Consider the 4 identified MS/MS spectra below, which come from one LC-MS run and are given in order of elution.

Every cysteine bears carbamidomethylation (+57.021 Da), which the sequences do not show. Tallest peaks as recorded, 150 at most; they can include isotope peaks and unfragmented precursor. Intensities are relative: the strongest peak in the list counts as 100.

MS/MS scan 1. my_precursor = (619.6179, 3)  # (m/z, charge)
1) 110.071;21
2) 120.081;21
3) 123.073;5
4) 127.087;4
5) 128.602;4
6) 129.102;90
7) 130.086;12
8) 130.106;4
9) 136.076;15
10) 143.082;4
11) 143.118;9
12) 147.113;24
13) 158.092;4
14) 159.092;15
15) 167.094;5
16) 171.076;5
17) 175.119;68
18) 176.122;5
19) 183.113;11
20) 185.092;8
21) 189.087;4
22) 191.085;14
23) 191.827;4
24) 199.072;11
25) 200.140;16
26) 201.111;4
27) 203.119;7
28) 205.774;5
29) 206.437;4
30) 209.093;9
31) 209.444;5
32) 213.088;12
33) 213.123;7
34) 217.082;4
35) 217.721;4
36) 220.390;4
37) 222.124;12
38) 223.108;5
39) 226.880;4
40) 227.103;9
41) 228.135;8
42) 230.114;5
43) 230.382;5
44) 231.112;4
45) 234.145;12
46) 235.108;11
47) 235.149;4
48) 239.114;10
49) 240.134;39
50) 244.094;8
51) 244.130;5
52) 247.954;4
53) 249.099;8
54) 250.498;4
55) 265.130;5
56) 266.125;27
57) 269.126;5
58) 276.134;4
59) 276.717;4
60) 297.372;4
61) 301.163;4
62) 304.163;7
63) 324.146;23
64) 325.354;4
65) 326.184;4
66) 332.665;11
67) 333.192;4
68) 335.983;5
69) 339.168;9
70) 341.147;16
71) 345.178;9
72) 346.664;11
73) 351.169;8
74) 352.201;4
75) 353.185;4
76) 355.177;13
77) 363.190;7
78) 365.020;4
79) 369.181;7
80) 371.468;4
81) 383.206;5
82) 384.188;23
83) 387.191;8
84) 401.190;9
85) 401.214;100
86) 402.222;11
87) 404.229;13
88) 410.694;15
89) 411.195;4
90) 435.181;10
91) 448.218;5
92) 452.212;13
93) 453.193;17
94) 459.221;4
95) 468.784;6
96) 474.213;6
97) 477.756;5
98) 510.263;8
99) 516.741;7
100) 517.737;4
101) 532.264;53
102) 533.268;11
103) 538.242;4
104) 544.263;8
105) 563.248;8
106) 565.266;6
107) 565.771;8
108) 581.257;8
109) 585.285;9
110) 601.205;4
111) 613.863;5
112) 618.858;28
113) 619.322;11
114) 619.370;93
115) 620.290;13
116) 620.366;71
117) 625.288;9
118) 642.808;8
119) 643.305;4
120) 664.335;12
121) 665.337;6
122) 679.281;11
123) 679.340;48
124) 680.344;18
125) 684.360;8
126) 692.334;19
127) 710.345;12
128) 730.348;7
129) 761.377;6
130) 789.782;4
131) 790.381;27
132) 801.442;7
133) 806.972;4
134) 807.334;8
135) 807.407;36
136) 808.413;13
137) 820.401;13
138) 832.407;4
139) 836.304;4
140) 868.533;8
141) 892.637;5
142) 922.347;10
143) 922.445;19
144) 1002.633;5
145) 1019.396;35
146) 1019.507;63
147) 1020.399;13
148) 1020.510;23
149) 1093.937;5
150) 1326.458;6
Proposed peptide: EKEWHQPDQFMPER 0.90
Marked peaks: y1 (175.119); y2 (304.163); y3 (401.214); y3 2+ (201.111); y4 (532.264); y10 2+ (642.808); b3 (387.191); y1-NH3 (158.092); y3-H2O (383.206); y3-NH3 (384.188); y7-NH3 2+ (453.193); y9-H2O 2+ (565.266); b2-H2O (240.134); b3-H2O (369.181); b3-H2O 2+ (185.092); b5-H2O 2+ (346.664); b6-H2O 2+ (410.694); b7-H2O 2+ (459.221); b8-H2O 2+ (516.741); b9-NH3 2+ (581.257); int(QPD) (341.147); immonium H (110.071); immonium F (120.081); immonium W (159.092); y1 isotope (176.122); b6-H2O 2+ isotope (411.195); y4 isotope (533.268); y9-H2O 2+ isotope (565.771); y10 2+ isotope (643.305)

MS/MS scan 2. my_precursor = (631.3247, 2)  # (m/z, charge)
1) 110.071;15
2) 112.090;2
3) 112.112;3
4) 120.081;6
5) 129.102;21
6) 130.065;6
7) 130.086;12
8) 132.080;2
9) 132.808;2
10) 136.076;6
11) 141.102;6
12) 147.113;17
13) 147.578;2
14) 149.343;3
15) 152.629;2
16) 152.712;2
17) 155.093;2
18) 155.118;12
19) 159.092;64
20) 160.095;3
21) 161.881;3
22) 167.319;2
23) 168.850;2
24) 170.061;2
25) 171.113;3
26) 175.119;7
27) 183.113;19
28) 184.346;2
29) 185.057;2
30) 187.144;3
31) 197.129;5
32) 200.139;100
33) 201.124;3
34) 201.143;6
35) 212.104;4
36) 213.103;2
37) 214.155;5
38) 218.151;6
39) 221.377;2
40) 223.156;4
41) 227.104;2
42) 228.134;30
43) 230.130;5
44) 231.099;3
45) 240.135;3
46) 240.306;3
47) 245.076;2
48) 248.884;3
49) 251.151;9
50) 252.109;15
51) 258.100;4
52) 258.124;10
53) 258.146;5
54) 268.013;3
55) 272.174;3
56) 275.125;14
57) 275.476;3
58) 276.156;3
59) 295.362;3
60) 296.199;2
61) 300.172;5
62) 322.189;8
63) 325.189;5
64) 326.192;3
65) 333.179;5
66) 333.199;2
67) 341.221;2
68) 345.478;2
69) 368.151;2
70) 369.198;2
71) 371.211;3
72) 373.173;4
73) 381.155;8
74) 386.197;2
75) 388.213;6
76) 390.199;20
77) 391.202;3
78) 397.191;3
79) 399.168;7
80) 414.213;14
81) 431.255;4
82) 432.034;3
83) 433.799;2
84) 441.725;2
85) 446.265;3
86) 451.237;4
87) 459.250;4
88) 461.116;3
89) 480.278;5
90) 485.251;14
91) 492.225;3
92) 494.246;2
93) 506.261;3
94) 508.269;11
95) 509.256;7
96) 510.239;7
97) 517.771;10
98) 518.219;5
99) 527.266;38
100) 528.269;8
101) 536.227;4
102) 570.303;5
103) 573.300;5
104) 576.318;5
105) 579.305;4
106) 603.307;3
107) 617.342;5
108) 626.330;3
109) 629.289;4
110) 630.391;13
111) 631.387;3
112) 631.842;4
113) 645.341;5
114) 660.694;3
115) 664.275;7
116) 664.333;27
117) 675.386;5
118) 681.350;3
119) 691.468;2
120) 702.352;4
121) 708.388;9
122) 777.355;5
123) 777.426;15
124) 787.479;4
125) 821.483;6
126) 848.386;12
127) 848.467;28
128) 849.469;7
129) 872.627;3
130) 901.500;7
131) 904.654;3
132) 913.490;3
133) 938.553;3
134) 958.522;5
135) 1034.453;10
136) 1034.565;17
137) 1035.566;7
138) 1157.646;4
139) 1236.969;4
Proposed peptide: NLWALHHNEK 0.99
Marked peaks: y1 (147.113); y2 (276.156); y3 (390.199); b2 (228.134); b3 (414.213); b4 (485.251); y1-H2O (129.102); y1-NH3 (130.086); y2-H2O (258.146); y3-NH3 (373.173); b3-NH3 (397.191); a2 (200.139); int(LH-CO) (223.156); int(WA-CO) (230.130); int(LH) (251.151); int(HN) (252.109); int(WA) (258.124); int(LW-CO) (272.174); int(HH) (275.125); int(LW) (300.172); int(ALH) (322.189); int(LWA) (371.211); int(HNE) (381.155); int(WALH) (508.269); immonium H (110.071); immonium W (159.092); immonium W isotope (160.095); a2 isotope (201.143); y3 isotope (391.202)

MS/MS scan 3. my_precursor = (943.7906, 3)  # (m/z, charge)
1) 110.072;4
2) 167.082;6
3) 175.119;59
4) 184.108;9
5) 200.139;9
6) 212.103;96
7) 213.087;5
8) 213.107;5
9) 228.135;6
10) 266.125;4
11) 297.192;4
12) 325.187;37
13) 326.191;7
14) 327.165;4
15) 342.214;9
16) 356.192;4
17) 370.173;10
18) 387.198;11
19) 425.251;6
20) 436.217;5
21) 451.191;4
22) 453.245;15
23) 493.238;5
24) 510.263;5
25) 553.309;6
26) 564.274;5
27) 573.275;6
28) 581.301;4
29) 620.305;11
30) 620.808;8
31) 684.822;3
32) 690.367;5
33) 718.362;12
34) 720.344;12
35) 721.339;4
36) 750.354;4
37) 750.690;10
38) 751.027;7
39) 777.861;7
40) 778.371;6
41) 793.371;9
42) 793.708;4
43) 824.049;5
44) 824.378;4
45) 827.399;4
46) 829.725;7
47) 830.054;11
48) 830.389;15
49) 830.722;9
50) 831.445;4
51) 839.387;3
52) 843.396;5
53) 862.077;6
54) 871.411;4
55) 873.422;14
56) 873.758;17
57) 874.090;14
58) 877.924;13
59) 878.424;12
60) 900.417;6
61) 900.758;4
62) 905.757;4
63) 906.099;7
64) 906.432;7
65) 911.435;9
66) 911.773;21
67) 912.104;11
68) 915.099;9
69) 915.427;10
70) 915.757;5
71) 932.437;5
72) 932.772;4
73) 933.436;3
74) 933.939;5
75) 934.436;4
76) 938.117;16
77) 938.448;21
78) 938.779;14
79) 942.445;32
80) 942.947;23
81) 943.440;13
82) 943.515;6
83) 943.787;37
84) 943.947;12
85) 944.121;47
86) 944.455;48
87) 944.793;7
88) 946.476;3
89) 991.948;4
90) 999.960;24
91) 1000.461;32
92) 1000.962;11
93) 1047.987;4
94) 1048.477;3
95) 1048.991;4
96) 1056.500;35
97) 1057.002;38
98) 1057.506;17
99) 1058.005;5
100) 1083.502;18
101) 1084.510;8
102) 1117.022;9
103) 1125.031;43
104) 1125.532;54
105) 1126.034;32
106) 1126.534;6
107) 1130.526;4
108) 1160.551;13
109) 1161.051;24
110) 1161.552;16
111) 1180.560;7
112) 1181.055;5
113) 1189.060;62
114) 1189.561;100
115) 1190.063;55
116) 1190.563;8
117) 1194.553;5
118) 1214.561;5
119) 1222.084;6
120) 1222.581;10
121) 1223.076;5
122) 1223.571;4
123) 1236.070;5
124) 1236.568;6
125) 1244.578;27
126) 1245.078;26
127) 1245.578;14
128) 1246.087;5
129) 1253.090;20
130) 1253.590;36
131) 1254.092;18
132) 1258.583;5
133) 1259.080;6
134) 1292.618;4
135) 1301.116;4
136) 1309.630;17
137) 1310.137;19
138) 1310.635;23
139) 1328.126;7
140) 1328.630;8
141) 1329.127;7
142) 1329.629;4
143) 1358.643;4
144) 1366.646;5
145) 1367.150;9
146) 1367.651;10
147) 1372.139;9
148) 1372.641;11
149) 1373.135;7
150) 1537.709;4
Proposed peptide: PNLQGAHLDETVWERPHEFWPDR 0.99
Marked peaks: y1 (175.119); y3 (387.198); y4 (573.275); y5 (720.344); y8 (1083.502); y9 2+ (620.305); y10 2+ (684.822); y11 2+ (777.861); y12 2+ (827.399); y13 2+ (877.924); y15 2+ (999.960); y16 2+ (1056.500); y17 2+ (1125.031); y18 2+ (1160.551); y19 2+ (1189.060); y20 2+ (1253.090); y21 2+ (1309.630); y21 3+ (873.422); y22 2+ (1366.646); y22 3+ (911.435); b2 (212.103); b3 (325.187); b4 (453.245); b5 (510.263); b6 (581.301); b7 (718.362); b8 (831.445); b9 (946.476); b20 2+ (1222.084); b22 2+ (1328.126); y3-NH3 (370.173); y9-NH3 (1222.581); y11-NH3 (1537.709); y14-NH3 2+ (933.939); y16-NH3 2+ (1047.987); y20-NH3 2+ (1244.578); y21-NH3 2+ (1301.116); b4-NH3 (436.217); b5-NH3 (493.238); b6-NH3 (564.274); a2 (184.108); a3 (297.192); a4 (425.251); a6 (553.309); a7 (690.367); prec-NH3 3+ (938.117); prec 3+ (943.787); int(NL-CO) (200.139); int(PD) (213.087); int(NL) (228.135); int(GAH) (266.125); int(NLQ) (356.192); immonium H (110.072); b2 isotope (213.107); b3 isotope (326.191); y9 2+ isotope (620.808); y21 3+ isotope (873.758); y21 3+ 2nd isotope (874.090); y13 2+ isotope (878.424); y22 3+ isotope (911.773); y22 3+ 2nd isotope (912.104); y14-NH3 2+ isotope (934.436); prec-NH3 3+ isotope (938.448); prec-NH3 3+ 2nd isotope (938.779); prec 3+ isotope (944.121); prec 3+ 2nd isotope (944.455); prec 3+ 3rd isotope (944.793); y15 2+ isotope (1000.461); y15 2+ 2nd isotope (1000.962); y16 2+ isotope (1057.002); y16 2+ 2nd isotope (1057.506); y16 2+ 3rd isotope (1058.005); y8 isotope (1084.510); y17 2+ isotope (1125.532); y17 2+ 2nd isotope (1126.034); y17 2+ 3rd isotope (1126.534); y18 2+ isotope (1161.051); y18 2+ 2nd isotope (1161.552); y19 2+ isotope (1189.561); y19 2+ 2nd isotope (1190.063); y19 2+ 3rd isotope (1190.563); y20-NH3 2+ isotope (1245.078); y20-NH3 2+ 2nd isotope (1245.578); y20-NH3 2+ 3rd isotope (1246.087); y20 2+ isotope (1253.590); y20 2+ 2nd isotope (1254.092); y21 2+ isotope (1310.137); y21 2+ 2nd isotope (1310.635); b22 2+ isotope (1328.630); b22 2+ 2nd isotope (1329.127); b22 2+ 3rd isotope (1329.629); y22 2+ isotope (1367.150); y22 2+ 2nd isotope (1367.651)

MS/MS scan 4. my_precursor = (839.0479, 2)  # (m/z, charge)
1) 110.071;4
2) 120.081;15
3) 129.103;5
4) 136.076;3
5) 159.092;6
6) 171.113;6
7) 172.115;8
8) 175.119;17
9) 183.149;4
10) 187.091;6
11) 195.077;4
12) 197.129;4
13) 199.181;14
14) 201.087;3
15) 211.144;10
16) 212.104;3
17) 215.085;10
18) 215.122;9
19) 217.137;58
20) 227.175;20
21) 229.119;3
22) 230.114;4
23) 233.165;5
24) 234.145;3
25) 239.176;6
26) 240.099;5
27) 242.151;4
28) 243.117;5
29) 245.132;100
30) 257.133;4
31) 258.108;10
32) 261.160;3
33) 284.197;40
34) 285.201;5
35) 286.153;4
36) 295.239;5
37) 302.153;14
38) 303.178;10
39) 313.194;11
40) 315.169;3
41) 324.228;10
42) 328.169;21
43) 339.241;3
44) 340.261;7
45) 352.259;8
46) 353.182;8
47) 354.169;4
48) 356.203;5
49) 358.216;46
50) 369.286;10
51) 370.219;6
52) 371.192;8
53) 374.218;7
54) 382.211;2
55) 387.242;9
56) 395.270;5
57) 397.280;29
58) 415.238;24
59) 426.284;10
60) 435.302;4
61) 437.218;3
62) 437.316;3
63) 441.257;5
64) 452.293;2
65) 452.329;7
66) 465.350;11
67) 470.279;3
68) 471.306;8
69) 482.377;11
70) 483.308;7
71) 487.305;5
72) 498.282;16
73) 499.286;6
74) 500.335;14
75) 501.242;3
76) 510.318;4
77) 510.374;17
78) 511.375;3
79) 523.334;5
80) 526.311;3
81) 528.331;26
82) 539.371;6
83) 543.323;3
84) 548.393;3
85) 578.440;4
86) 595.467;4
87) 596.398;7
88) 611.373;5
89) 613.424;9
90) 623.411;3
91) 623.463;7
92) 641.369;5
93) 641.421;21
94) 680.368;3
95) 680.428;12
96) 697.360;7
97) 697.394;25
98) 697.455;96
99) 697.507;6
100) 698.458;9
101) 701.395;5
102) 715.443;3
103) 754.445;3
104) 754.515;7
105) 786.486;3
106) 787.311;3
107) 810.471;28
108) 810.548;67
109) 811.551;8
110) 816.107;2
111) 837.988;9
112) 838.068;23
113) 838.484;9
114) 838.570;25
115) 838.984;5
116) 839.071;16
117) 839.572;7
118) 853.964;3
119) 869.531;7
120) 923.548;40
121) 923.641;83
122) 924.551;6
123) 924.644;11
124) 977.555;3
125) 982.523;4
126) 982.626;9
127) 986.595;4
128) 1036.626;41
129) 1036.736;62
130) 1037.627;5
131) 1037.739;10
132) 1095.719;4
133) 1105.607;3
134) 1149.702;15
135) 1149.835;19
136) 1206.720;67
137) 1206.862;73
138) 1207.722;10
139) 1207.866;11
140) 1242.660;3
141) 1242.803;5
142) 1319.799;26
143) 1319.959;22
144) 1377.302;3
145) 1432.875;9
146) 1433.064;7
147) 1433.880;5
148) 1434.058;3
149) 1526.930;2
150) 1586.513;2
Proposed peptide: MLLLGLLLLPLLAGAR 0.99
Marked peaks: y1 (175.119); y3 (303.178); y4 (374.218); y5 (487.305); b2 (245.132); b3 (358.216); b4 (471.306); b5 (528.331); b6 (641.421); y3-NH3 (286.153); y4-H2O (356.203); y5-NH3 (470.279); b5-H2O (510.318); a2 (217.137)

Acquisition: Material from Homo sapiens was analysed. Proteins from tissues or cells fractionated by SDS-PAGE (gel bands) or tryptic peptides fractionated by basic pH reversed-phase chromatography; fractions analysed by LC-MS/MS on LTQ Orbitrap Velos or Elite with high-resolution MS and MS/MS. Sample conditions: clinical group: histologically normal; time: adult; material: adrenal gland; extract: SDS-PAGE gel protein fractionation; method: gel fractionation, LTQ Orbitrap Elite; fraction: 14. Fragmentation | HCD.